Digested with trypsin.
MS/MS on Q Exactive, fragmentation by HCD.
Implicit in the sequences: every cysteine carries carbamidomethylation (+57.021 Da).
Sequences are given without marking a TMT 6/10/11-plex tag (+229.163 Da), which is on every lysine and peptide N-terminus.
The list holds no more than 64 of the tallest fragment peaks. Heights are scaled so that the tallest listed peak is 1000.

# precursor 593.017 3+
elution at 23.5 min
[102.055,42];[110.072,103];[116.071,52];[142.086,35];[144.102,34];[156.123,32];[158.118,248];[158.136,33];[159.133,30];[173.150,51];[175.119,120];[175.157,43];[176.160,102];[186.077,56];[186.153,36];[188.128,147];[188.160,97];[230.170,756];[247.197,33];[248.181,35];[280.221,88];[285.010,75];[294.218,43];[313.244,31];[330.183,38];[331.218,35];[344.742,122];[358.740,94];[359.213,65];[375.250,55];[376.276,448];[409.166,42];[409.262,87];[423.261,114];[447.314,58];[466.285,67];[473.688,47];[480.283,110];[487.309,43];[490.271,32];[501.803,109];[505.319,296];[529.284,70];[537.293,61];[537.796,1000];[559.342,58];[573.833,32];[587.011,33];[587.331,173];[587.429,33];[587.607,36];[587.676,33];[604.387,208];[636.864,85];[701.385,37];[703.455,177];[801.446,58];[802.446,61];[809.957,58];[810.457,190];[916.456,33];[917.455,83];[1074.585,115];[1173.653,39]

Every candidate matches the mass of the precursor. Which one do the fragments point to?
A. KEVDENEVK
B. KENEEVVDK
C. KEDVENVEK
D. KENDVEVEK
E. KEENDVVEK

Candidate E. b and y ions with a match: 8 for A, 6 for B, 10 for C, 10 for D and 15 for E.

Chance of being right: 0.99
Ions assigned: 102.055 Imm-E, 230.170 cleaved tag, 294.218 b(1)^2, 358.740 b(2)^2, 376.276 y(1), 423.261 b(3)^2, 480.283 b(4)^2, 487.309 y(2)-18, 505.319 y(2), 529.284 b(5)-17^2, 537.796 b(5)^2, 587.011 p-18^3, 587.331 b(6)^2, 587.429 b(1), 604.387 y(3), 636.864 b(7)^2, 701.385 b(8)^2, 703.455 y(4), 1074.585 b(5), 1173.653 b(6)